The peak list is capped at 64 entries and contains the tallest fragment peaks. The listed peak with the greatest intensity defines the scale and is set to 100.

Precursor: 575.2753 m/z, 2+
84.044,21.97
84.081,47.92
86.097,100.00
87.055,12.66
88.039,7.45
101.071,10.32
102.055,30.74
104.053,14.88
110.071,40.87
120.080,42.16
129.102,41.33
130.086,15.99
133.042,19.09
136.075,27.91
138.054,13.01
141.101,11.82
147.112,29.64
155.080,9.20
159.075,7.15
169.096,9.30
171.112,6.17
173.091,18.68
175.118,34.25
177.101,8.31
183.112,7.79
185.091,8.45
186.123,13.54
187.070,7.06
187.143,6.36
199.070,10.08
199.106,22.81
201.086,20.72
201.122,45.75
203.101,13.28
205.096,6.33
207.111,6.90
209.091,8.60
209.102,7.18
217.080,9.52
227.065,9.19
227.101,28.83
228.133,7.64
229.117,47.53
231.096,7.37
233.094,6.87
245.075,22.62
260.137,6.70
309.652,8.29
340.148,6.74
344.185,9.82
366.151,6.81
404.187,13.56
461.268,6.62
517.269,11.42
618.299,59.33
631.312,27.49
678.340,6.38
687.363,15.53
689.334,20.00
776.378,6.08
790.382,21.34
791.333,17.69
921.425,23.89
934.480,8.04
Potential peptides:
1. VEMTAPVSC[+57.0215]R - 0.99
Theoretical neutral mass: 1148.5318 Da; Precursor error: +3.7 ppm; Matched intensity: 29%; Observed mass: 1148.536 Da; Order not fixed by the main ion series: V1-E2, P6-C9
Explained peaks: 84.044 [E-H2O immonium] | 102.055 [E immonium] | 104.053 [M immonium] | 133.042 [C(cam) immonium] | 175.118 [y1] | 201.122 [a2] | 229.117 [b2] | 309.652 [y5++] | 618.299 [y5] | 689.334 [y6] | 790.382 [y7] | 921.425 [y8]

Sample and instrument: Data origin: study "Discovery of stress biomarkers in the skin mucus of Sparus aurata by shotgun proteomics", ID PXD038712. The sample comes from Sparus aurata. Experimental condition: material: skin mucus; treatment: hypoxia. Cleavage enzyme: trypsin. Source instrument: Q Exactive.